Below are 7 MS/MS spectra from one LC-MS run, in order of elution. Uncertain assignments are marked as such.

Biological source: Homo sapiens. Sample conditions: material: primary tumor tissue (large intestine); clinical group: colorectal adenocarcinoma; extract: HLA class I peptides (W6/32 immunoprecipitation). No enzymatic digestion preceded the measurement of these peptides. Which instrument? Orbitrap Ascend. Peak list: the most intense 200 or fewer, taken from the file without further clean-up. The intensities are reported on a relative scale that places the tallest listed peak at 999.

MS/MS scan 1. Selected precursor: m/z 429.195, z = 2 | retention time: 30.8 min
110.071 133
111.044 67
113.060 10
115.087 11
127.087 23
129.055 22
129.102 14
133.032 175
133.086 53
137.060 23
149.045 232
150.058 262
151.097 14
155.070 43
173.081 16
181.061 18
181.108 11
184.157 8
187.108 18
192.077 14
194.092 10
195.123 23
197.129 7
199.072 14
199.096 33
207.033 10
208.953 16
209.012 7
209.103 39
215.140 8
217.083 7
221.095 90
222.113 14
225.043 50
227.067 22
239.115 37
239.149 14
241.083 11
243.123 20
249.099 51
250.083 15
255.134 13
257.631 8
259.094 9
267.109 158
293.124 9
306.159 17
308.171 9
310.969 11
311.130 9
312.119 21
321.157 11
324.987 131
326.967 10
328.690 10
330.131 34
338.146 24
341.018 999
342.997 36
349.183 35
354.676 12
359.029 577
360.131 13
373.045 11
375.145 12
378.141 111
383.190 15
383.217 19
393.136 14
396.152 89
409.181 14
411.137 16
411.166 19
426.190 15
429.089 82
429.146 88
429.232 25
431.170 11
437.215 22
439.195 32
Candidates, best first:
1) HEEAVAAM, likely
Fragment assignments:
y1	150.058
y2	221.095
b2	267.109
b3	396.152
b2-H2O	249.099
b3-H2O	378.141
a2	239.115
internal EEA-H2O	312.119
internal EEA	330.131
immonium H	110.071

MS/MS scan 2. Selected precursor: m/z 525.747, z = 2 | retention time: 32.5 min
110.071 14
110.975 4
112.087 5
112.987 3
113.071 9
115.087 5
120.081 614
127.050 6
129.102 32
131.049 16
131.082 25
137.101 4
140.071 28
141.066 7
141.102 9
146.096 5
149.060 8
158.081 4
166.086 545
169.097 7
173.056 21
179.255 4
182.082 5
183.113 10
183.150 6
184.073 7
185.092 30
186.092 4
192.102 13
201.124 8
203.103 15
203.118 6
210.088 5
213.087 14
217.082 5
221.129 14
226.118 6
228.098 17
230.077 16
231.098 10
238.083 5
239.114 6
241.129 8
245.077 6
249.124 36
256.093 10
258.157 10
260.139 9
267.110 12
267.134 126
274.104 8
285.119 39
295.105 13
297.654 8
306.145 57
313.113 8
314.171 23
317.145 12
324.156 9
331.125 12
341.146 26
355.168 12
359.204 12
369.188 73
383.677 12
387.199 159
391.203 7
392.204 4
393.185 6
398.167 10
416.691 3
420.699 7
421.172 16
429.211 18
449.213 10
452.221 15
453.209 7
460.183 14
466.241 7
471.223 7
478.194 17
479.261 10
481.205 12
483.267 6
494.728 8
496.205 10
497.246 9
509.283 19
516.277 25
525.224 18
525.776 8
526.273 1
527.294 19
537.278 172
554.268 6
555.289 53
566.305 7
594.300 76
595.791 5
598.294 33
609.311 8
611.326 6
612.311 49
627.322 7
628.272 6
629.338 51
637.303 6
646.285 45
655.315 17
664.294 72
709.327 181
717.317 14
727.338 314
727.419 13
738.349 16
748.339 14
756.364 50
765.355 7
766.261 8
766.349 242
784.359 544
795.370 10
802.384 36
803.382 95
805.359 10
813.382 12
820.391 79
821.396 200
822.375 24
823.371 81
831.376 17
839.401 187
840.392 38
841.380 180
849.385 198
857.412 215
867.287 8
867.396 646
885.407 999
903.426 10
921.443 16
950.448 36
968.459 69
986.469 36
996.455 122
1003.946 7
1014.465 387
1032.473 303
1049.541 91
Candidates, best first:
1) ETRPAGDGTF, near certain
Bond coverage: 8 of 9 | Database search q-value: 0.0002
Fragment assignments:
y1	166.086
y2	267.134
y3	324.156
y5	496.205
y7	664.294
y8	820.391
y9	921.443
b2	231.098
b3	387.199
b5	555.289
b6	612.311
b7	727.338
b8	784.359
b9	885.407
y2-H2O	249.124
y3-H2O	306.145
y4-H2O	421.172
y5-H2O	478.194
y7-H2O	646.285
y8-H2O	802.384
y9-H2O	903.426
y9-H2O^2	452.221
b2-H2O	213.087
b3-H2O	369.188
b4-H2O	466.241
b5-H2O	537.278
b6-H2O	594.300
b6-H2O^2	297.654
b7-H2O	709.327
b7-H2O^2	355.168
b8-H2O	766.349
b8-H2O^2	383.677
b9-H2O	867.396
a2	203.103
a3	359.204
a5	527.294
a8	756.364
a9	857.412
internal PA-CO	141.102
internal PA	169.097
internal GD	173.056
internal PAG	226.118
internal GDG	230.077
internal DGT-H2O	256.093
internal TR	258.157
internal DGT	274.104
internal GDGT	331.125
internal PAGD	341.146
internal PAGDG	398.167
immonium R-NH3	112.087
immonium F	120.081

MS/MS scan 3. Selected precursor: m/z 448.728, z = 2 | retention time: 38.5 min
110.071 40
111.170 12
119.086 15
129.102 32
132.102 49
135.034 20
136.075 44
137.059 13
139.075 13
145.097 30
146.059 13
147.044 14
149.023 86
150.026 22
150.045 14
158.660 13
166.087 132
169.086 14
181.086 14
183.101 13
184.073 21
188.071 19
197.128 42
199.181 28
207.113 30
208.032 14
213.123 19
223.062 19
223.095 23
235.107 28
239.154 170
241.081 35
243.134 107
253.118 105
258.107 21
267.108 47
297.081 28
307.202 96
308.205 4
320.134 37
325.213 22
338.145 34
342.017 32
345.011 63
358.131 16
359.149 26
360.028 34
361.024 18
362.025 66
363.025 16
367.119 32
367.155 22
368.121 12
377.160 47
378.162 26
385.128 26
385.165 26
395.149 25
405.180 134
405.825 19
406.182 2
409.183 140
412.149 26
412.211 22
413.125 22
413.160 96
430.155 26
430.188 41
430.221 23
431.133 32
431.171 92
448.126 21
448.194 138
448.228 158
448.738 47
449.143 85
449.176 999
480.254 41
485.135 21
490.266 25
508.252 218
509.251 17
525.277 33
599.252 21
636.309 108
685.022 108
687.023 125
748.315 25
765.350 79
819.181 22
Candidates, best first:
1) HEAAVQEL, near certain
Bond coverage: 6 of 7 | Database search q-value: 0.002
Fragment assignments:
y1	132.102
b2	267.108
b3	338.145
b4	409.183
b5	508.252
b6	636.309
b7	765.350
y2-H2O	243.134
b3-H2O	320.134
b7-NH3	748.315
a5	480.254
immonium H	110.071
b5+i	509.251

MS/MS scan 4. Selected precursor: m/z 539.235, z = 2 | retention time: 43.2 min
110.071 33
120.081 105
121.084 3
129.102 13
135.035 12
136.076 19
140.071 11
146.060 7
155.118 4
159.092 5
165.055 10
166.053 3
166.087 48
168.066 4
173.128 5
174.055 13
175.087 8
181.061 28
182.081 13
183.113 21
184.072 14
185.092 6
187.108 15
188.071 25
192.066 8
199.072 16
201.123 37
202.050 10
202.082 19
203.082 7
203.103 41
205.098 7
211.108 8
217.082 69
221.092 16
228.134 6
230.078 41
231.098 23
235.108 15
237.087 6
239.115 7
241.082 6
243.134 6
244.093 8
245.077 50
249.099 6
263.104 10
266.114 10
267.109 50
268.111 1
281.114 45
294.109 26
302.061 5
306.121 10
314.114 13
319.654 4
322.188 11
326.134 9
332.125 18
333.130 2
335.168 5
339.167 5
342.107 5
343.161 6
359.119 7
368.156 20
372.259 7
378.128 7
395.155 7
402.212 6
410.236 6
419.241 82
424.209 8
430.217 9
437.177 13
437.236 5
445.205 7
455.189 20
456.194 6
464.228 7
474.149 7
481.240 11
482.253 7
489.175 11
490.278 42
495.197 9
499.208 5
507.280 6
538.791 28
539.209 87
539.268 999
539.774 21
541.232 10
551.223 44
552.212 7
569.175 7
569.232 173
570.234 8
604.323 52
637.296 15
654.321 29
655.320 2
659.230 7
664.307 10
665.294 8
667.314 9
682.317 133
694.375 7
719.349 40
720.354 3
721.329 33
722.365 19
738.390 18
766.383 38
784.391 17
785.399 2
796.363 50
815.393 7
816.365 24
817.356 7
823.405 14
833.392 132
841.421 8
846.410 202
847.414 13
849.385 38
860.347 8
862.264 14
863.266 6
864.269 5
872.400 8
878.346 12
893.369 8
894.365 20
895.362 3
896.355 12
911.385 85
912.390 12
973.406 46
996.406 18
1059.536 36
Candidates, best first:
1) DENDNAPRF, near certain
Bond coverage: 7 of 8 | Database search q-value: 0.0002
Fragment assignments:
y1	166.087
y2	322.188
y3	419.241
y4	490.278
y5	604.323
y6	719.349
y7	833.392
b2	245.077
b3	359.119
b4	474.149
b6	659.230
y3-NH3	402.212
y7-NH3	816.365
b8-H2O	894.365
a2	217.082
immonium F	120.081
immonium F+i	121.084
y6+i	720.354
b8-H2O+i	895.362
Probably mixed in: HETSNINDF/2 at m/z 538.74, with b2 267.109, y2 281.114, b3 368.156, y3 395.155, b4 455.189, b5 569.232, b6 682.317, b7 796.363, b8 911.385

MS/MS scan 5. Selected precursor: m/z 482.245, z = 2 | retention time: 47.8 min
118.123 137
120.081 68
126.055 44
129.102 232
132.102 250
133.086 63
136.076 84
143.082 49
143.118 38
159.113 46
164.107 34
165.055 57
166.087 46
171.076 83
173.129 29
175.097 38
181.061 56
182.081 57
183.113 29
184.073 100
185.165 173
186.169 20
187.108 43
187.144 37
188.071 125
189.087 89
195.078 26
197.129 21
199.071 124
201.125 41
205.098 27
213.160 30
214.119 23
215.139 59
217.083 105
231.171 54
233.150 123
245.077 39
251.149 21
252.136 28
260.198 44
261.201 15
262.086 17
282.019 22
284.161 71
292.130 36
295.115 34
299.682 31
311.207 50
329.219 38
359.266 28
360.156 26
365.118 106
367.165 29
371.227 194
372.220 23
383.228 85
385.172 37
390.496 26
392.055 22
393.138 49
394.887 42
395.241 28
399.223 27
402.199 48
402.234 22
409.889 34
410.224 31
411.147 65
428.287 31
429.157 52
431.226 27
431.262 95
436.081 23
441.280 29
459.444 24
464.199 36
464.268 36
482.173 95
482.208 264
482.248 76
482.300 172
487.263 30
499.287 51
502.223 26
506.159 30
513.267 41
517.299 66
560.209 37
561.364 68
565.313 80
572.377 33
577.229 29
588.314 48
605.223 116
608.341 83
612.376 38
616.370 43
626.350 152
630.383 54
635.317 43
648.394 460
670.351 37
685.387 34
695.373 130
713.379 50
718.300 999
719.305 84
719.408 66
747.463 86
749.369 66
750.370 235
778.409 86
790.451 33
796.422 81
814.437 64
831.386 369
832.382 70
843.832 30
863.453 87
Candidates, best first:
1) DEM(ox)NVKVL, very likely
Bond coverage: 6 of 7 | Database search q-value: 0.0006
Fragment assignments:
y1	132.102
y2	231.171
y3	359.266
y5	572.377
y6	719.408
b2	245.077
b4	506.159
b5	605.223
b6^2	367.165
y2-H2O	213.160
a2	217.083
a5	577.229
precursor^2	482.248

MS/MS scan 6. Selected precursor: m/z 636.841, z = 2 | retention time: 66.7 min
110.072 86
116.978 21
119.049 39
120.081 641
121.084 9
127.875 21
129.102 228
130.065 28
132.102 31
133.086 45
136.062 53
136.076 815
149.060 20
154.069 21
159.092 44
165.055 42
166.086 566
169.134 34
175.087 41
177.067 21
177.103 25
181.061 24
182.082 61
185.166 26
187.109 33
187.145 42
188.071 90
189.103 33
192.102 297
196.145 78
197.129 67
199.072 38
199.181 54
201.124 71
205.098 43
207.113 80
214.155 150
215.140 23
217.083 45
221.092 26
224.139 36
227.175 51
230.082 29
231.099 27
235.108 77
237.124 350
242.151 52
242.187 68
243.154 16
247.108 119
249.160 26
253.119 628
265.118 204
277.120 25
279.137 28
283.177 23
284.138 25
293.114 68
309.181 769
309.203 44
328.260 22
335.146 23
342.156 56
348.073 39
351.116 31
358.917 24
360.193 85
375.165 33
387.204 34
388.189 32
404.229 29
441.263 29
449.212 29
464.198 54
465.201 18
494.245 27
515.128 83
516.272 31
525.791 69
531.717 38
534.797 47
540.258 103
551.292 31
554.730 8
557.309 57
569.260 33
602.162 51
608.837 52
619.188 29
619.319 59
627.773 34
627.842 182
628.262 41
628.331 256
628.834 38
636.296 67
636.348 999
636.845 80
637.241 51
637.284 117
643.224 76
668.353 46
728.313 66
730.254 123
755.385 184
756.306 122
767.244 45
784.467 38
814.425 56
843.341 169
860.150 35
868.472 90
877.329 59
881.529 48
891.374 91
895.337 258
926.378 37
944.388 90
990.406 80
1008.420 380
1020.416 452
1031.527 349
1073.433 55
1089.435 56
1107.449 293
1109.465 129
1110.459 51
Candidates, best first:
1) QIYLSKPTHW, near certain
Bond coverage: 7 of 9 | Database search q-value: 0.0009
Fragment assignments:
y1	205.098
y2	342.156
y4	540.258
y5	668.353
y6	755.385
y7	868.472
y8	1031.527
y8^2	516.272
b2	242.151
b9^2	534.797
b2-H2O	224.139
b3-H2O	387.204
b3-NH3	388.189
b9-H2O^2	525.791
a2	214.155
precursor-H2O^2	627.842
precursor-NH3^2	628.331
precursor^2	636.845
immonium H	110.072
immonium Y	136.076
immonium W	159.092
b2+i	243.154
precursor-NH3^2+i	628.834

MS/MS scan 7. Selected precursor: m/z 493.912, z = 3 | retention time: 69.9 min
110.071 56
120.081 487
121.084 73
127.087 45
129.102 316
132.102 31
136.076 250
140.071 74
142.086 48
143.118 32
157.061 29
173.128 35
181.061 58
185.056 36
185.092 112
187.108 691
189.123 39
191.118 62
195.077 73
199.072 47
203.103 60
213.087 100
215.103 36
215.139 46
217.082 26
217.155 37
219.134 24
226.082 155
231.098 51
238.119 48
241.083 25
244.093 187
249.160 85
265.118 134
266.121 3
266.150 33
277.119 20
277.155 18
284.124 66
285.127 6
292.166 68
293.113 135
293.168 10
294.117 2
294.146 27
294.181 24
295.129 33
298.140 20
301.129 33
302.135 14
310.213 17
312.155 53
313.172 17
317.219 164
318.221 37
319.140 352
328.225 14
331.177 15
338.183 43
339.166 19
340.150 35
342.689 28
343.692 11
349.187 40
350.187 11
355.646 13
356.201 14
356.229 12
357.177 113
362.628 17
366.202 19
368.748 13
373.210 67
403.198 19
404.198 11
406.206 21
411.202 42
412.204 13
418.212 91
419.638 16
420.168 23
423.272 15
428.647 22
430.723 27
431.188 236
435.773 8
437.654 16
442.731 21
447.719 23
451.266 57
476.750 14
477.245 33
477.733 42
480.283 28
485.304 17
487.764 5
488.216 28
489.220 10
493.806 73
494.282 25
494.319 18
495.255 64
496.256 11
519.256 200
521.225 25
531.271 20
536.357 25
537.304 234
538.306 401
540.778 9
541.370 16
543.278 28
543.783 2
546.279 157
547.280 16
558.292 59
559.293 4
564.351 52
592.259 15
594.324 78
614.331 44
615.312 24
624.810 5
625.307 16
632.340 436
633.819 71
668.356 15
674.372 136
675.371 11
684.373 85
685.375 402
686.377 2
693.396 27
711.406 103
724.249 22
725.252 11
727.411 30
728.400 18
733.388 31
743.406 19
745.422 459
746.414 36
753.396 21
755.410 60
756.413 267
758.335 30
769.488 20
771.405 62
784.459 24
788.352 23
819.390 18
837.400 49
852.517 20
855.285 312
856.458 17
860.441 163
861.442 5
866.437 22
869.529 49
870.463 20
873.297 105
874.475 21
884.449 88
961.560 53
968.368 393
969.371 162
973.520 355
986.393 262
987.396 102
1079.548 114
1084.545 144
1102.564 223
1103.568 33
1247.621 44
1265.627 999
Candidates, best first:
1) DVYELDAKQGRW, near certain
Bond coverage: 7 of 11 | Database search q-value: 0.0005
Fragment assignments:
y4	546.279
y5	674.372
y6^2	373.210
y7	860.441
y7^2	430.723
y8	973.520
y9	1102.564
y10	1265.627
b2	215.103
y9-H2O	1084.545
y9-NH3^2	543.278
y10-H2O	1247.621
y10-NH3^2	624.810
b7-H2O	788.352
a2	187.108
internal YELD	521.225
immonium Y	136.076
y9-NH3^2+i	543.783
y4+i	547.280
y5+i	675.371
y7+i	861.442
y9+i	1103.568
Probably mixed in: ETAFGYKGL/2 at m/z 493.25, with y1 132.102, y2 189.123, b2 231.098, b3 302.135, y3 317.219, y4 480.283, y5 537.304, y6 684.373, y7 755.410, y8 856.458